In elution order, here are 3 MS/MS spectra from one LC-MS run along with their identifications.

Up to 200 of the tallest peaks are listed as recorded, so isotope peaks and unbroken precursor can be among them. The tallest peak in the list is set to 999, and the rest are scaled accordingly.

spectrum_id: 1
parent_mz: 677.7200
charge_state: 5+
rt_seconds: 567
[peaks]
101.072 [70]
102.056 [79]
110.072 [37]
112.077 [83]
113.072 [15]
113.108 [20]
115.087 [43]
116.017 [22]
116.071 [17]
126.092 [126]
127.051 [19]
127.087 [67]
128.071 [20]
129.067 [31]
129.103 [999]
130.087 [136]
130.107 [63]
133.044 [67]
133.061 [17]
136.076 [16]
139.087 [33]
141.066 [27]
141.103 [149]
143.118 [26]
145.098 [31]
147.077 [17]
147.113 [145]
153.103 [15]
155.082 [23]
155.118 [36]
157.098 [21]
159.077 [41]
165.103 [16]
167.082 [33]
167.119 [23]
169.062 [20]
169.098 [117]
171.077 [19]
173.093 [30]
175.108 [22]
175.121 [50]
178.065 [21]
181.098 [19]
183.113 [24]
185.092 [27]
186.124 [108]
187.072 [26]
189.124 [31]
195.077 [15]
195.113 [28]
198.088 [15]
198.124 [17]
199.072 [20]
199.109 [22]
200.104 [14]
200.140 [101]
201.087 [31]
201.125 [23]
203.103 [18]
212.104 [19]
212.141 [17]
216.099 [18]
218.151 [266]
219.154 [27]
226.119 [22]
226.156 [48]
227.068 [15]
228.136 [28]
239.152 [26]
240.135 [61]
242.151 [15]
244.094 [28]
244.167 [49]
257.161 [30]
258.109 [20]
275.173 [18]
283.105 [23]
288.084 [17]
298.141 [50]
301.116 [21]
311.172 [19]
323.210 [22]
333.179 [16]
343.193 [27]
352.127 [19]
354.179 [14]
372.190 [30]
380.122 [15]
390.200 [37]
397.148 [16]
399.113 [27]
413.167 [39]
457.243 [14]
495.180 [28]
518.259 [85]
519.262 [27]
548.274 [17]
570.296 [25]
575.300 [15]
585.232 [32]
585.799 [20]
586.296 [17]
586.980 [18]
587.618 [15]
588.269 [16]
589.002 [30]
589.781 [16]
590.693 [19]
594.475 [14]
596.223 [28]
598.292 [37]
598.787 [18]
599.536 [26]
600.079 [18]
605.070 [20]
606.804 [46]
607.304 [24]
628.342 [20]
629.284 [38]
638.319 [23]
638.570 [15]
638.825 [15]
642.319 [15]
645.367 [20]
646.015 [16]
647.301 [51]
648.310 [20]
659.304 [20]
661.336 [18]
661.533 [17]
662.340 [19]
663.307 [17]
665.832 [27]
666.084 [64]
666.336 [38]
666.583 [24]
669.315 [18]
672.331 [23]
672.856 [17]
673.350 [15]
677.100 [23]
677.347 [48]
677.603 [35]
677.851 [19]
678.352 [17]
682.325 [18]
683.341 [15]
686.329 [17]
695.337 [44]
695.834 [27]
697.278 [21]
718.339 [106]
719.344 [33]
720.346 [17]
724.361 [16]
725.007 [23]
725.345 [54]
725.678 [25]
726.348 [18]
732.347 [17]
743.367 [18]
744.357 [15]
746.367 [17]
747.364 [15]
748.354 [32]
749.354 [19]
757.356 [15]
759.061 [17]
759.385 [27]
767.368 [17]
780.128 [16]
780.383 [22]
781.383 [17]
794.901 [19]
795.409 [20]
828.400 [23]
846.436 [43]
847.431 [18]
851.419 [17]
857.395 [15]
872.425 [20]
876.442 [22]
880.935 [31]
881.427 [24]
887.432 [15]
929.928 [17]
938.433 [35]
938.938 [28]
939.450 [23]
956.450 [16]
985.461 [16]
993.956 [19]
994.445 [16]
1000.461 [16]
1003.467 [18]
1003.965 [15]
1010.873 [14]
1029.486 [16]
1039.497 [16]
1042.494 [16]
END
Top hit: (+43.01)-KGKADAGKEGNNPAENGDAKTDQAQKAEGAGDAK
Confidence in the match: 85%
Other possibilities: something unlisted, probability 15%
Elemental formula: C135H222N46O56
Calculated mass: 3383.5938 Da
Bond coverage: 12 of 33
Assignments: 129.103 -> y1-H2O, 218.151 -> y2, 147.113 -> y1, 130.087 -> y1-NH3, 718.339 -> y8, 200.140 -> y2-H2O, 518.259 -> y6, 102.056 -> Imm-E, 101.072 -> Imm-Q, 130.107 -> y1-H2O 13C, 647.301 -> y7, 298.141 -> internal PAE, 695.337 -> y14++, 846.436 -> y9, 598.292 -> b12-H2O++, 390.200 -> y4, 719.344 -> y8 13C, 880.935 -> y18++, 372.190 -> y4-H2O, 257.161 -> internal GKA, 244.094 -> internal DAG, 219.154 -> y2 13C, 759.385 -> y15++, 695.834 -> y14++ 13C, 519.262 -> y6 13C, 201.125 -> y2-NH3, 283.105 -> internal EGN-H2O, 301.116 -> internal EGN, 795.409 -> y16++ 13C, 258.109 -> internal ADA, 648.310 -> y7 13C, 993.956 -> y20-NH3++, 212.104 -> b2-NH3, 794.901 -> y16++, 598.787 -> b12-NH3++, 686.329 -> y14-H2O++, 720.346 -> y8 13C2, 1029.486 -> y21-NH3++, 333.179 -> y3, 587.618 -> y18+++, 457.243 -> internal QKAE

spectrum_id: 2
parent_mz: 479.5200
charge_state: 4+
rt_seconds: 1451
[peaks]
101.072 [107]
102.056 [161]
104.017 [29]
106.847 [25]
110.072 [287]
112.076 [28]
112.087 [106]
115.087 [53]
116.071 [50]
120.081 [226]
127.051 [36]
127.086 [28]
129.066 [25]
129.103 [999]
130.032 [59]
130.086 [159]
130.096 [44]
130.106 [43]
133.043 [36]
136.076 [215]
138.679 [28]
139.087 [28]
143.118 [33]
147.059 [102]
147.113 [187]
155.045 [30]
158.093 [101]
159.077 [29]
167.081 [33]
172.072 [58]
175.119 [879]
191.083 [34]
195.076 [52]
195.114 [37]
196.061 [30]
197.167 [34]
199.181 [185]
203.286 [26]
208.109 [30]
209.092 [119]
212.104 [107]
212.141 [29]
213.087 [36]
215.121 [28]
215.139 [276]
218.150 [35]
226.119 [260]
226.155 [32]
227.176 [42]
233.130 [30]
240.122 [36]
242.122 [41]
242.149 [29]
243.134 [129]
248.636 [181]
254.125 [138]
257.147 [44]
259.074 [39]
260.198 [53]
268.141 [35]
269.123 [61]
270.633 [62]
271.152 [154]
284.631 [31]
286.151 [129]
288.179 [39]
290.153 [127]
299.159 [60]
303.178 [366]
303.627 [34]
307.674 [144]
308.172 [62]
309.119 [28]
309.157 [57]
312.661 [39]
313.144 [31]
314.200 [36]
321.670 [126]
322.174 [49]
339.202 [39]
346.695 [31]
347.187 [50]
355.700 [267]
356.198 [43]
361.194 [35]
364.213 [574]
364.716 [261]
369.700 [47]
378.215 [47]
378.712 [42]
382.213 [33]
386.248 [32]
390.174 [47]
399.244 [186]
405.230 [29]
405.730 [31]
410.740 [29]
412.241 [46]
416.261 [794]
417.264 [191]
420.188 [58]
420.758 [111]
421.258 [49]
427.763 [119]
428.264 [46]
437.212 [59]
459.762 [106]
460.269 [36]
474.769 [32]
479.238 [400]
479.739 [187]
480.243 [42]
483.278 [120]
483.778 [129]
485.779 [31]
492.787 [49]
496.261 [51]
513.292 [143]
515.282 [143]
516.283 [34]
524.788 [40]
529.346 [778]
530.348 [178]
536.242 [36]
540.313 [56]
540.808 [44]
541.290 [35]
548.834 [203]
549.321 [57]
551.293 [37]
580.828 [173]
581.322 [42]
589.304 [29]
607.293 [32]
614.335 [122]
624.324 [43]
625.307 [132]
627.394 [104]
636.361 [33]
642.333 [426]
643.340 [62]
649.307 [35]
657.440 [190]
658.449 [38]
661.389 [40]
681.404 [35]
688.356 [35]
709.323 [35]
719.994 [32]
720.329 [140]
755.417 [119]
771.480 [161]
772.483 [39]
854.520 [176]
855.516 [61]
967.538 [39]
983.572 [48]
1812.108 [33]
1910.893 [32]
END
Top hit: NRKNEILEM(+15.99)NKLIQR
Confidence in the match: 99%
Elemental formula: C80H143N27O25S
Calculated mass: 1914.0469 Da
Bond coverage: 12 of 14
Assignments: 175.119 -> y1, 416.261 -> y3, 529.346 -> y4, 642.333 -> b5, 303.178 -> y2, 215.139 -> internal EI-CO, 417.264 -> y3 13C, 657.440 -> y5, 399.244 -> b3, 199.181 -> internal IL-CO, 248.636 -> b4-NH3++, 530.348 -> y4 13C, 854.520 -> y7-CH4SO, 580.828 -> y9++, 102.056 -> Imm-E, 771.480 -> y6, 271.152 -> b2, 515.282 -> y8-H2O++, 513.292 -> b4, 254.125 -> b2-NH3, 625.307 -> b5-NH3, 243.134 -> internal EI, 286.151 -> y2-NH3, 321.670 -> b5++, 614.335 -> a5, 427.763 -> y7-CH4SO++, 755.417 -> b6, 101.072 -> Imm-Q, 112.087 -> Imm-R-NH3, 459.762 -> y7++, 158.093 -> y1-NH3, 643.340 -> b5 13C, 855.516 -> y7-CH4SO 13C, 496.261 -> b4-NH3, 322.174 -> b5++ 13C, 378.215 -> b6++, 369.700 -> b6-NH3++, 428.264 -> y7-CH4SO++ 13C, 257.147 -> b4++, 624.324 -> b5-H2O, 227.176 -> internal IL, 772.483 -> y6 13C, 312.661 -> b5-H2O++, 658.449 -> y5 13C, 460.269 -> y7++ 13C, 386.248 -> y6++, 242.149 -> internal IQ

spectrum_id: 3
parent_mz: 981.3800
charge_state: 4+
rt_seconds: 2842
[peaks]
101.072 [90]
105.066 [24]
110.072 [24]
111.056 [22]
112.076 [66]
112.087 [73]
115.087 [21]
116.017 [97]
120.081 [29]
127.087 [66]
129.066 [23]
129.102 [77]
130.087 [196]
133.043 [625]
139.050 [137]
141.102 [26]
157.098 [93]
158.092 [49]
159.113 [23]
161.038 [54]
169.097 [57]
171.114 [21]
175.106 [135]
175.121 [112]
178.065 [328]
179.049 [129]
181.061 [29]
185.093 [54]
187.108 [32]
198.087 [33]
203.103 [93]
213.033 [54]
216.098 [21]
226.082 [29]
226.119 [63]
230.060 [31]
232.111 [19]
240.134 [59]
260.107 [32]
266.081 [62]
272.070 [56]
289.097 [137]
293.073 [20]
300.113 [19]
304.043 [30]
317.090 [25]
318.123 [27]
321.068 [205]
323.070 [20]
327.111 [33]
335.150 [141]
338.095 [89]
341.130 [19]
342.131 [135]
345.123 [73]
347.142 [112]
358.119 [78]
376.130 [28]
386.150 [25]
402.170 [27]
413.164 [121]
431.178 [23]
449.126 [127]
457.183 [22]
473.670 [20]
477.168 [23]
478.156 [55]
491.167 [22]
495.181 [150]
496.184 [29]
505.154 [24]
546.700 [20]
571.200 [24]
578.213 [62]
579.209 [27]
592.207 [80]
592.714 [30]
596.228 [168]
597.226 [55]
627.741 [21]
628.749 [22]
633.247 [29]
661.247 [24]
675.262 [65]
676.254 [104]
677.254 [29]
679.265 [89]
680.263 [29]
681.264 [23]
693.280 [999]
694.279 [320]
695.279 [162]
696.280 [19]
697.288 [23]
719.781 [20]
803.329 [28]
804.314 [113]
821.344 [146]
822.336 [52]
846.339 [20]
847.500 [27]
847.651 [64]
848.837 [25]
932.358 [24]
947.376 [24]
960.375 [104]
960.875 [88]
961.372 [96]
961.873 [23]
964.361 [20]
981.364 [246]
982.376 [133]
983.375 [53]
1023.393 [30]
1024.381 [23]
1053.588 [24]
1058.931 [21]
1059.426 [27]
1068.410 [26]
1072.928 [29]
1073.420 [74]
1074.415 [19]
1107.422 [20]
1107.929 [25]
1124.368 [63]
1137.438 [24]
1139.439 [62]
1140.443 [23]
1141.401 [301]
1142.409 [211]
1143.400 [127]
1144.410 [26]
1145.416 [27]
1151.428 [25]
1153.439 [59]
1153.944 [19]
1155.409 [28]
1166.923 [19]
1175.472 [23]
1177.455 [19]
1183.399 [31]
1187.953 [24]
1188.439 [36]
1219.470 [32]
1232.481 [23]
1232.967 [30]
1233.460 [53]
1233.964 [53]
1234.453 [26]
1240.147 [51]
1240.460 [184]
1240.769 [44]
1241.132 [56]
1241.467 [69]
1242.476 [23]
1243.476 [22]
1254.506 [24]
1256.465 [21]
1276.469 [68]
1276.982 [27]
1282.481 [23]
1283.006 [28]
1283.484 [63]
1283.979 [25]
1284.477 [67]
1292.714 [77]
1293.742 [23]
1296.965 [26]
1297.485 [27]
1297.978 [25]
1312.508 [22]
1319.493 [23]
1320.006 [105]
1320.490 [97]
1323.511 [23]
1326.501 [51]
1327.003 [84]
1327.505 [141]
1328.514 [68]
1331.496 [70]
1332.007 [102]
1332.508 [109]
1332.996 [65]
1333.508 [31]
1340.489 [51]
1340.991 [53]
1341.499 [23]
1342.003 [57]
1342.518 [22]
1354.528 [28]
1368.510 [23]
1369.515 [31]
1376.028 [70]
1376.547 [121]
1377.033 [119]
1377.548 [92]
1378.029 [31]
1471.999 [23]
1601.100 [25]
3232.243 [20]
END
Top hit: TTC(+57.02)C(+57.02)RPSC(+57.02)C(+57.02)VSSC(+57.02)FRPQC(+57.02)C(+57.02)QSVYC(+57.02)QPTC(+57.02)C(+57.02)R
Confidence in the match: 99%
Elemental formula: C150H240N52O52S10
Calculated mass: 3921.4941 Da
Bond coverage: 16 of 29
Assignments: 693.280 -> y5, 133.043 -> Imm-C(cam), 694.279 -> y5 13C, 596.228 -> y4, 695.279 -> y5 13C2, 495.181 -> y3, 821.344 -> y6, 335.150 -> y2, 175.106 -> a2, 449.126 -> internal QC(+57.02)C(+57.02), 804.314 -> y6-NH3, 175.121 -> y1, 347.142 -> y5++, 1332.508 -> b21-H2O++ 13C2, 960.375 -> b15++, 676.254 -> y5-NH3, 1332.007 -> b21-H2O++ 13C, 961.372 -> b15++ 13C2, 203.103 -> b2, 101.072 -> Imm-Q, 679.265 -> b5, 960.875 -> b15++ 13C, 592.207 -> b9++, 358.119 -> internal C(+57.02)QS-H2O, 112.087 -> Imm-R-NH3, 345.123 -> b3-H2O, 1331.496 -> b21-H2O++, 675.262 -> y5-H2O, 578.213 -> y4-H2O, 1342.003 -> b21++ 13C3, 597.226 -> y4 13C, 478.156 -> y3-NH3, 185.093 -> b2-H2O, 1233.460 -> b19++ 13C, 1340.991 -> b21++ 13C, 1233.964 -> b19++ 13C2, 1340.489 -> b21++, 158.092 -> y1-NH3, 1183.399 -> b9, 1369.515 -> b11, 1023.393 -> b8, 592.714 -> b9++ 13C, 1232.967 -> b19++, 680.263 -> b5 13C, 496.184 -> y3 13C, 1072.928 -> b17++, 677.254 -> y5-NH3 13C, 120.081 -> Imm-F, 1155.409 -> a9, 803.329 -> y6-H2O, 376.130 -> internal C(+57.02)QS, 318.123 -> y2-NH3, 579.209 -> y4-NH3, 402.170 -> y6-H2O++, 386.150 -> internal PQC(+57.02), 661.247 -> b5-H2O, 505.154 -> b4-H2O, 681.264 -> b5 13C2, 477.168 -> y3-H2O, 961.873 -> b15++ 13C3, 1341.499 -> b21++ 13C2, 1282.481 -> b10, 1312.508 -> y10-H2O, 719.781 -> b12-H2O++, 696.280 -> y5 13C3

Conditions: The sample derives from Homo sapiens. The study maps proteome changes in primary human peripheral blood mononuclear cells upon inflammatory stimulation and the counter-regulation by dexamethasone. This dataset holds the nuclear protein fraction of inflammation-stimulated cells from three donors, each split into four parts measured in duplicate. Sample details: material: peripheral blood mononuclear cells; treatment: inflammatory stimulation; extract: nuclear proteins; method: Q Exactive LC-MS/MS. Protease: trypsin. Fragmented using HCD.